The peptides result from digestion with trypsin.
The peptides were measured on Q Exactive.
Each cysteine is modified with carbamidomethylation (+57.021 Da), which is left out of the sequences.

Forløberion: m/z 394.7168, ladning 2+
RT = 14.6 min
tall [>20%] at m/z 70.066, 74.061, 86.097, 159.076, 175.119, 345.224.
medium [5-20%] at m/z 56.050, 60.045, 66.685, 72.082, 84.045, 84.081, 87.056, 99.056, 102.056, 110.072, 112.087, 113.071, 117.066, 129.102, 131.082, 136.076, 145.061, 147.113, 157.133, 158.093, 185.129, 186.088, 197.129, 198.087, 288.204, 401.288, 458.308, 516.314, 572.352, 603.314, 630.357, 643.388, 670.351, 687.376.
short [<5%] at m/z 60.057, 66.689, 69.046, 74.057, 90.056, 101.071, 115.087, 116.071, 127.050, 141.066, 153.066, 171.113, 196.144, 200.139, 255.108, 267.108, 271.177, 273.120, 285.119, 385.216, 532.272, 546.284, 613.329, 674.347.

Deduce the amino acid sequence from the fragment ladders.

Converting the precursor at m/z 394.7168 (2+) to neutral mass gives 787.419 Da.

y ions: C-terminus first, starting mass water plus a proton (19.018):
y1 175.119: +156.101 = R
y2 288.204: +113.085 = L/I
y3 401.288: +113.084 = L/I
y4 516.314: +115.026 = D
y5 630.357: +114.043 = N
y6 687.376: +57.019 = G
Last y -> MH+ (whole peptide): 101.05 = T

Beginning at a proton (1.007), read the b ions from the N-terminus:
b2 159.076: +158.069 = a gap, perhaps A + S, or G + T
b3 273.120: +114.044 = N

Spectrum assigned to TGNDILR (calc. 787.419 Da). The steps do not tell L from I, so the letters chosen there are not shown by the ladders.

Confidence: near certain
Ions assigned: y1 = 175.119, y2 = 288.204, y3 = 401.288, y4 = 516.314, y5 = 630.357, y6 = 687.376, b2 = 159.076, b3 = 273.120, y1-NH3 = 158.093, y2-NH3 = 271.177, y5-NH3 = 613.329, y6-NH3 = 670.351, b2-H2O = 141.066, b3-H2O = 255.108, a1 = 74.061, a2 = 131.082, immonium L/I = 86.097, immonium N = 87.056, immonium R-NH3 = 112.087